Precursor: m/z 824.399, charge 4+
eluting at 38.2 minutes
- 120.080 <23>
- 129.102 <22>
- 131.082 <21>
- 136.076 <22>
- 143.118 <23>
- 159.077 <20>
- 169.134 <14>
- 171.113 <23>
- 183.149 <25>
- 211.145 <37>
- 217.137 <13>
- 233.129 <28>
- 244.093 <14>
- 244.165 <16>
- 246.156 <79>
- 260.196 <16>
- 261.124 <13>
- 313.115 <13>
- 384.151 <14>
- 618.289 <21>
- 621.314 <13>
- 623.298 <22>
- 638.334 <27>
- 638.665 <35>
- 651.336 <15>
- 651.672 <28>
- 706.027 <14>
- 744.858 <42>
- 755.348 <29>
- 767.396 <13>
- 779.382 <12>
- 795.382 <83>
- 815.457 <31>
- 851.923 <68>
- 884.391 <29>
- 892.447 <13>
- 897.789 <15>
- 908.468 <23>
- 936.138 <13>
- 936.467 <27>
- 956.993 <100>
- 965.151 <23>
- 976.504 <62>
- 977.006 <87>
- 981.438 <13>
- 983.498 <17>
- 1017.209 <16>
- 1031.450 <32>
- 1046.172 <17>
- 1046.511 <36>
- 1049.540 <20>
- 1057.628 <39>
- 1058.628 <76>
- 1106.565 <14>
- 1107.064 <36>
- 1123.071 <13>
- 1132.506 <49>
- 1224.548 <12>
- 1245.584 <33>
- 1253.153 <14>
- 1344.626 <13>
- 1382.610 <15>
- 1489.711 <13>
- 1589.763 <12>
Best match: ASN(deam)GASDFGNKFGQPLITGSVLTFEHQEDAR
Confidence in the match: 75%
Competing matches: ASNGASDFGN(deam)KFGQPLITGSVLTFEHQEDAR (15%)
Same sequence; the site is what is uncertain.
Observed mass: 3293.567 Da
Peak assignments under the best match: y2 at 246.16; y5 at 618.29; y6 at 755.35; y7 at 884.39; y8 at 1031.45; y9 at 1132.51; y10 at 1245.58; y10^2+ at 623.30; y13^2+ at 744.86; y14 at 1589.76; y14^2+ at 795.38; y15^2+ at 851.92; y16^2+ at 908.47; y17^2+ at 956.99; y17^3+ at 638.33; y19^2+ at 1049.54; y20^2+ at 1123.07; y24^3+ at 897.79; y25^3+ at 936.14; y26^3+ at 965.15; y29^3+ at 1046.17; b2 at 159.08; b14 at 1382.61; b4-H2O at 313.12; b5-H2O at 384.15; a2 at 131.08; PL-CO internal at 183.15; PL internal at 211.15; N(deam)GA internal at 244.09; Imm-F at 120.08; y17^3+ isotope at 638.67; y25^3+ isotope at 936.47; y29^3+ isotope at 1046.51

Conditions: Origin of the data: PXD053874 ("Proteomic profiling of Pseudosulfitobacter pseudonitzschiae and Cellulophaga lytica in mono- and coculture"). Species listed for the study: Cellulophaga lytica and Pseudosulfitobacter pseudonitzschiae. Sample conditions: material: cells from agar colonies; medium: RMAR agar (1.2% agar). enzyme=trypsin. Which instrument and fragmentation? Orbitrap Exploris 480 and HCD.